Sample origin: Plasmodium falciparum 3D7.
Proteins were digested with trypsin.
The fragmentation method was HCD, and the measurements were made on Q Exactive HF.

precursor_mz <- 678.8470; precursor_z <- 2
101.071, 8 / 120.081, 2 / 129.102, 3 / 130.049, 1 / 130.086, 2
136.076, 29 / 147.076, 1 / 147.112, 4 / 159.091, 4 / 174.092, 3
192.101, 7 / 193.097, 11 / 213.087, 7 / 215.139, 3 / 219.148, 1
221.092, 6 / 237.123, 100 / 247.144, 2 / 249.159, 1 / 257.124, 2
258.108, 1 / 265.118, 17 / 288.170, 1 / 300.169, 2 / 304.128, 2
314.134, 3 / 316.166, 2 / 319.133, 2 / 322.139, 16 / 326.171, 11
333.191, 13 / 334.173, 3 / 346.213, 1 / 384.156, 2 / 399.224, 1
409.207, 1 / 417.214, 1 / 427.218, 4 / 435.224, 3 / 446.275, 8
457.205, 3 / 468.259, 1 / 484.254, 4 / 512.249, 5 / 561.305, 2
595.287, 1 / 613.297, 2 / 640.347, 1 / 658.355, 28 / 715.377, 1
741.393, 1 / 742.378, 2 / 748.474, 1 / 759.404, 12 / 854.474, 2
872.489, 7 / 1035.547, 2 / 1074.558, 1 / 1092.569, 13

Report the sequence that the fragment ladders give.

In neutral form, the 2+ precursor at m/z 678.8470 has a mass of 1355.679 Da.

y ladder, read from the C-terminal end, beginning with water plus a proton (19.018):
y1 147.112: +128.094 = K
y2 333.191: +186.079 = W
y3 446.275: +113.084 = L/I
y4 561.305: +115.030 = D
y5 658.355: +97.050 = P
y6 759.404: +101.049 = T
y7 872.489: +113.085 = L/I
y8 1035.547: +163.058 = Y
y9 1092.569: +57.022 = G
Delta (MH+ - last y): 264.12 = a gap that could be T + Y

b ladder (N-terminus first), start = proton (1.007):
b2 265.118: +264.111 = a gap that could be T + Y
b3 322.139: +57.021 = G

Partial sequence: <gap 264.111>GYLTPDLWK. L stands for leucine or isoleucine, which have the same mass.

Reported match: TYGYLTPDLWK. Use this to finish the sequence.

Gap 264.111 -> TY (264.111)
The whole peptide comes to 1355.676 Da, against 1355.679 measured.

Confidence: very strong
Assignments:
y_1: 147.11
y_2: 333.19
y_3: 446.28
y_4: 561.31
y_5: 658.36
y_6: 759.40
y_7: 872.49
y_8: 1035.55
y_9: 1092.57
b_2: 265.12
b_3: 322.14
y_1-H2O: 129.10
y_1-NH3: 130.09
y_2-NH3: 316.17
y_5-H2O: 640.35
y_6-H2O: 741.39
y_6-NH3: 742.38
y_7-H2O: 854.47
y_9-H2O: 1074.56
b_3-H2O: 304.13
a_2: 237.12
internal YG-CO: 193.10
internal PD: 213.09
internal LT: 215.14
internal YG: 221.09
internal LW: 300.17
internal TPD: 314.13
internal PDL: 326.17
internal GYL: 334.17
internal YGY: 384.16
internal LTPD: 427.22
internal GYLT: 435.22
internal PDLW: 512.25
immonium Y: 136.08
immonium W: 159.09